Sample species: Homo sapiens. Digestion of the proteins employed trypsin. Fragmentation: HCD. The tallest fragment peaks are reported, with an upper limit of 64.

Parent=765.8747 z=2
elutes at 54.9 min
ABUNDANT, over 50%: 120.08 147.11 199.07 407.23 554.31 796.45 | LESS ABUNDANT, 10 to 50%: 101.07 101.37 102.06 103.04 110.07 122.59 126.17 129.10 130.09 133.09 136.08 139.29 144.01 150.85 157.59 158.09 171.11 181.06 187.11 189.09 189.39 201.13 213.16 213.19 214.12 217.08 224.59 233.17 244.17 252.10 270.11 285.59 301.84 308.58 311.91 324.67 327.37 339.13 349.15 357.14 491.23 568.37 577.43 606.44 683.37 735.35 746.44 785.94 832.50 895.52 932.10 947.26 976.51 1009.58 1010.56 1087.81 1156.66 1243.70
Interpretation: (ac)-SSASFNVIEFPYK
Conf.: 90%
PTMs: acetylation on the N-terminus; Formula: C72H103N15O22; Error: -3.5 ppm; Share of listed intensity explained: 38%; Protein: Integrin alpha-V (ITGAV, P06756); Residues: 952-964; Stretches of unproven order: S1-S2, A3-E9, P11-Y12
Ions assigned: y1 147.11, y3 407.23, y4 554.31, b2 217.08, y1-H2O 129.10, y1-NH3 130.09, b2-H2O 199.07, b3-H2O 270.11, b4-H2O 357.14, a1 102.06, a2 189.09, int(SFN) 349.15, immonium F 120.08, immonium Y 136.08